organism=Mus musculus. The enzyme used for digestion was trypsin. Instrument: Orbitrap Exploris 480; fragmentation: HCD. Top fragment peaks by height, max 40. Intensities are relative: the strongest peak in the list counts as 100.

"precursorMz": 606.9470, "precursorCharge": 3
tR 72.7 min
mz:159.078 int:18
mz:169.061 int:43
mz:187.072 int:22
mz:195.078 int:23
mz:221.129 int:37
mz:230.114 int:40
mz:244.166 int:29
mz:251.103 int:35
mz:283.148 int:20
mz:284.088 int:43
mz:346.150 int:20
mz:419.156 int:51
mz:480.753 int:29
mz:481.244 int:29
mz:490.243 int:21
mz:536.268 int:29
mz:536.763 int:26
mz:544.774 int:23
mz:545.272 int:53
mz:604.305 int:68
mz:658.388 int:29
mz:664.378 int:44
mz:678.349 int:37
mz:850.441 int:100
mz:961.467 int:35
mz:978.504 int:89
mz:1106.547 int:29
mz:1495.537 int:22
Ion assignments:
a2	159.08
b2-H2O	169.06
b2	187.07
TQ internal	230.11
b3-H2O	284.09
y8-H2O^2	480.75
y8-NH3^2	481.24
GEFR internal	490.24
y9-H2O^2	544.77
y9-NH3^2	545.27
y10^2	604.31
y5	664.38
y7	850.44
y8-NH3	961.47
y8	978.50
y9	1106.55
Plausible peptides:
1) EGDYFTQQGEFRVDK (confidence 90%)
Elemental formula: C80H115N21O28; Theoretical neutral mass: 1817.8220 Da; Mass error: -1.6 ppm; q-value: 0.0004; Source protein: Dolichyl-diphosphooligosaccharide--protein glycosyltransferase subunit STT3B (Stt3b, Q3TDQ1); Protein's organism: Mus musculus; Neutral mass: 1817.819 Da; Residues the ladder does not order: E1-G2, D3-F5, G9-E10, F11-K15